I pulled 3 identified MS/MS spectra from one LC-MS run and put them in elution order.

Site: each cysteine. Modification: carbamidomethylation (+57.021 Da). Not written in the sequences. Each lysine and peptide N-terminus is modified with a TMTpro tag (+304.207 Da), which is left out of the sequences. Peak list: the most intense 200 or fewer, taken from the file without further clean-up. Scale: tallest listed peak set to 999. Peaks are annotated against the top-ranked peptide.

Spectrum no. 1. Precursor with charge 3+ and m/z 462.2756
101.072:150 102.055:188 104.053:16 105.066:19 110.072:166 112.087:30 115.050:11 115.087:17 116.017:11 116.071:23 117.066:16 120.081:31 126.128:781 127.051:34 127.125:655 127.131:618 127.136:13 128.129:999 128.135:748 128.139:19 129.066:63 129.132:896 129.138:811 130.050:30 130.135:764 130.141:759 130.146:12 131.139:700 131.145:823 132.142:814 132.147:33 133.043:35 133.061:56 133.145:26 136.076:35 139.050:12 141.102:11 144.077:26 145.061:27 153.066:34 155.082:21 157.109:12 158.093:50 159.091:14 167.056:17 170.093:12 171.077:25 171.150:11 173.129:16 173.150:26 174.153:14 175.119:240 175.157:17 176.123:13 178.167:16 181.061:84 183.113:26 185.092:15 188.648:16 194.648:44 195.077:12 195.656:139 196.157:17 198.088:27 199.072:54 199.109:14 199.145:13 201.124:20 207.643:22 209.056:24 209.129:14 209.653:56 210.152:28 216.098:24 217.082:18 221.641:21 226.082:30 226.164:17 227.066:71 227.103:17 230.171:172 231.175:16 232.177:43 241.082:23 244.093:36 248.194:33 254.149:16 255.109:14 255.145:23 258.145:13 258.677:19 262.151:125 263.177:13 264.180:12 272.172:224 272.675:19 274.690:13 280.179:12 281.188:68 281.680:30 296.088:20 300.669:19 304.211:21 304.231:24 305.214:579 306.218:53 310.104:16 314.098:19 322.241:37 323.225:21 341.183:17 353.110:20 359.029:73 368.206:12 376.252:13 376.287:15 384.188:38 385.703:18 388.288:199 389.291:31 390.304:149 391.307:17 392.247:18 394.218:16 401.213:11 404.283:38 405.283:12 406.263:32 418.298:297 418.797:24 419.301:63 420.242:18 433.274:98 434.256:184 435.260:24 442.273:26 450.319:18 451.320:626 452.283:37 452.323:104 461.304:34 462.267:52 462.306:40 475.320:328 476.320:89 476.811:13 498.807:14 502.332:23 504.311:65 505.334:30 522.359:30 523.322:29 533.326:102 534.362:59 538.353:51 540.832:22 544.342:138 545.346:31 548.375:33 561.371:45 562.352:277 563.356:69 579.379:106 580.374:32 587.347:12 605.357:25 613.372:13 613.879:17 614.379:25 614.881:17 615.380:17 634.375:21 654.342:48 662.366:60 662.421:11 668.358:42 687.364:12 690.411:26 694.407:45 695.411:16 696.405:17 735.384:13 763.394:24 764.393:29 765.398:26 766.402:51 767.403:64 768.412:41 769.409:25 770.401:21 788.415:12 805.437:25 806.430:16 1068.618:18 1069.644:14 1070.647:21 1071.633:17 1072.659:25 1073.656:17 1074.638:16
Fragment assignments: 451.320 y1 +K, 226.164 y1²⁺, 579.379 y2 +Q, 694.407 y3 +D, 418.298 b1 +I, 475.320 b2 +G, 562.352 b3 +S, 690.411 b4 +Q, 805.437 b5 +D, 561.371 y2-H2O, 281.680 y2-NH3²⁺, 544.342 b3-H2O, 788.415 b5-NH3, 390.304 a1, 534.362 a3, 662.421 a4, 101.072 imm Q, 305.214 cleaved tag, 126.128 tag reporter, 127.125 tag reporter, 127.131 tag reporter, 127.136 tag reporter, 128.129 tag reporter, 128.135 tag reporter, 128.139 tag reporter, 129.132 tag reporter, 129.138 tag reporter, 130.135 tag reporter, 130.141 tag reporter, 130.146 tag reporter, 131.139 tag reporter, 131.145 tag reporter, 132.142 tag reporter, 132.147 tag reporter, 133.145 tag reporter, 306.218 cleaved tag 13C, 391.307 a1 13C, 419.301 b1 13C, 452.323 y1 13C, 476.320 b2 13C, 545.346 b3-H2O 13C, 563.356 b3 13C, 695.411 y3 13C
Peptide call: IGSQDQK picked at isotope +1, very high, 99%

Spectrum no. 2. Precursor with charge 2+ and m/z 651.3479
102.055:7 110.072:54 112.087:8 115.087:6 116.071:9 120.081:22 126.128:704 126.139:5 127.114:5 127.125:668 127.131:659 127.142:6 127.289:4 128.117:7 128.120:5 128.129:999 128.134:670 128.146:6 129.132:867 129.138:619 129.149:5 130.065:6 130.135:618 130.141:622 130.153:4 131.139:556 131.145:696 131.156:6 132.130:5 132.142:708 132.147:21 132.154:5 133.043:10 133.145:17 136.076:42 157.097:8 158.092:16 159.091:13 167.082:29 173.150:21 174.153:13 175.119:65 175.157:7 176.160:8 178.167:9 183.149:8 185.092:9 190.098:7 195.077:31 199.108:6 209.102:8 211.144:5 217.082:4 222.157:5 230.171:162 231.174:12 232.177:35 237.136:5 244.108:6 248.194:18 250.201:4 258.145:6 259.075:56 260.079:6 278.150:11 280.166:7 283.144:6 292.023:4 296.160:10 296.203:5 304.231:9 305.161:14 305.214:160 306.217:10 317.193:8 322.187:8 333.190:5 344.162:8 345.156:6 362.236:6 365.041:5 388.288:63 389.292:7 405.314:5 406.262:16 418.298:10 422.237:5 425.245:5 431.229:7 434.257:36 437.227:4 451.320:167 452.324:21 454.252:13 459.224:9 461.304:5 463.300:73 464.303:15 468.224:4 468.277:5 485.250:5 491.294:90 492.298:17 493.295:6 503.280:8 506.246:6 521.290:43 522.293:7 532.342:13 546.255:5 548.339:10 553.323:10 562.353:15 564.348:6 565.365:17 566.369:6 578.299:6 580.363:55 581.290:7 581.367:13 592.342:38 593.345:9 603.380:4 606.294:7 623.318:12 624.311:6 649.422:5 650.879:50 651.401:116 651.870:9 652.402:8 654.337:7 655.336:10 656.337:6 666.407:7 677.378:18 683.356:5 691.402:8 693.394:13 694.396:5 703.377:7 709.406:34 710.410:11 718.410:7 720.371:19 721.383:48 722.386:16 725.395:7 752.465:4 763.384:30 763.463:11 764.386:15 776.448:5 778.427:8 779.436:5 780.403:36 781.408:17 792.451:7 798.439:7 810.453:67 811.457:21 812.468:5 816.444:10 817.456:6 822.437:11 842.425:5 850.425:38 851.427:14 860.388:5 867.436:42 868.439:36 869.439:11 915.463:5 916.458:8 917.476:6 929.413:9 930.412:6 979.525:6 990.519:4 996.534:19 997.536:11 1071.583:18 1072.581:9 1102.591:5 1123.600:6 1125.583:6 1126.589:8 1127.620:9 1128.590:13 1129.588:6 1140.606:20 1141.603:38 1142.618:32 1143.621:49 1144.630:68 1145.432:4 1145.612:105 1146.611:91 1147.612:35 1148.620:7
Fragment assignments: 175.119 y1 +R, 322.187 y2 +F, 485.250 y3 +Y, 683.356 y5 +PT, 780.403 y6 +P, 867.436 y7 +S, 434.257 b1 +E, 521.290 b2 +S, 816.444 b5 +PPT, 158.092 y1-NH3, 305.161 y2-NH3, 468.224 y3-NH3, 763.384 y6-NH3, 503.280 b2-H2O, 798.439 b5-H2O, 406.262 a1, 102.055 imm E, 112.087 imm R-NH3, 120.081 imm F, 136.076 imm Y, 305.214 cleaved tag, 126.128 tag reporter, 127.125 tag reporter, 127.131 tag reporter, 128.129 tag reporter, 128.134 tag reporter, 129.132 tag reporter, 129.138 tag reporter, 130.135 tag reporter, 130.141 tag reporter, 131.139 tag reporter, 131.145 tag reporter, 132.142 tag reporter, 132.147 tag reporter, 132.154 tag reporter, 133.145 tag reporter, 306.217 cleaved tag 13C, 522.293 b2 13C, 764.386 y6-NH3 13C, 781.408 y6 13C, 868.439 y7 13C, 869.439 y7 13C2
Peptide call: ESPPTYFR picked at isotope +1, very high, 98%

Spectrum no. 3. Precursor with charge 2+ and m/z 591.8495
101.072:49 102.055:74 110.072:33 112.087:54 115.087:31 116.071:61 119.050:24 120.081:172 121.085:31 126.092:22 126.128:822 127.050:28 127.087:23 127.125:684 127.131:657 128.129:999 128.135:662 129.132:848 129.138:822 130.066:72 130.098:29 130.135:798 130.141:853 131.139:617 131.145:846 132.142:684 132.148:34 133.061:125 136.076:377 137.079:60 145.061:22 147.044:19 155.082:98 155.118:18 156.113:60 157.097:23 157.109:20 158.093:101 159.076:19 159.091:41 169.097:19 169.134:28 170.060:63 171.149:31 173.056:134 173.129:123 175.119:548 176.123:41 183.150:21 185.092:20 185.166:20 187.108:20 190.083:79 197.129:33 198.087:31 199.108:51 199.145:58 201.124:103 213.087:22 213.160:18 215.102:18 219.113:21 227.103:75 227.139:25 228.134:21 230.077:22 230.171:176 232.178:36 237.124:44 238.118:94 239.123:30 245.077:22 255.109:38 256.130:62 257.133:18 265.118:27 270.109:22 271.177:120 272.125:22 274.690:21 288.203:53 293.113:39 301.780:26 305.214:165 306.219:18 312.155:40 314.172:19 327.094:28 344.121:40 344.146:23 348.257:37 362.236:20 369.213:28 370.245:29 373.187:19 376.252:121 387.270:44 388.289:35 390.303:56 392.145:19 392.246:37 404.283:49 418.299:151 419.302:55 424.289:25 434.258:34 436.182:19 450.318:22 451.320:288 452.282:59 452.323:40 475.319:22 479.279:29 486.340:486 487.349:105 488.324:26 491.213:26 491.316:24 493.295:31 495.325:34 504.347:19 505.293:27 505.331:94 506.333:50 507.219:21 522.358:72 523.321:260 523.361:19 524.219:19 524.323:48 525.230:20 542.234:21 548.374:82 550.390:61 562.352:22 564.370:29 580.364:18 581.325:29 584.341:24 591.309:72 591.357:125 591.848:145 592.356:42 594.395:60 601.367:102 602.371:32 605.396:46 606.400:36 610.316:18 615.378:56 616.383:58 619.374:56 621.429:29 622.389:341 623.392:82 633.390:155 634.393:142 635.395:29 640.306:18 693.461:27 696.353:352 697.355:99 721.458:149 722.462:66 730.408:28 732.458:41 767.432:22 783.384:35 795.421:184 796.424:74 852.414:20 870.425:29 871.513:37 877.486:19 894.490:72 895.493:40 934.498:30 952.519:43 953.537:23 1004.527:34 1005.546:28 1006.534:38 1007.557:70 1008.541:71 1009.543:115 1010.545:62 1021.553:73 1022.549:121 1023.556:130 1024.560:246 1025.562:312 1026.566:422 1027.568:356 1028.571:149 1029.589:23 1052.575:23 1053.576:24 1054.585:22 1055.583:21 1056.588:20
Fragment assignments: 175.119 y1 +R, 288.203 y2 +L, 387.270 y3 +V, 486.340 y4 +V, 601.367 y5 +D, 730.408 y6 +E, 452.282 b1 +F, 581.325 b2 +E, 696.353 b3 +D, 795.421 b4 +V, 894.490 b5 +V, 157.109 y1-H2O, 158.093 y1-NH3, 271.177 y2-NH3, 370.245 y3-NH3, 584.341 y5-NH3, 424.289 a1, 314.172 internal-DVV, 344.146 internal-EDV, 102.055 imm E, 112.087 imm R-NH3, 120.081 imm F, 305.214 cleaved tag, 126.128 tag reporter, 127.125 tag reporter, 127.131 tag reporter, 128.129 tag reporter, 128.135 tag reporter, 129.132 tag reporter, 129.138 tag reporter, 130.135 tag reporter, 130.141 tag reporter, 131.139 tag reporter, 131.145 tag reporter, 132.142 tag reporter, 132.148 tag reporter, 121.085 imm F 13C, 176.123 y1 13C, 306.219 cleaved tag 13C, 602.371 y5 13C, 697.355 b3 13C, 796.424 b4 13C, 895.493 b5 13C
Peptide call: FEDVVLR picked at isotope +1, very high, 99%

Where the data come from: The specimen is from Arabidopsis thaliana. Recorded for this sample: material: seedlings; medium: MS solid medium. The protease here was trypsin. The peptide ions were fragmented by HCD; the mass spectrometer was Q Exactive HF.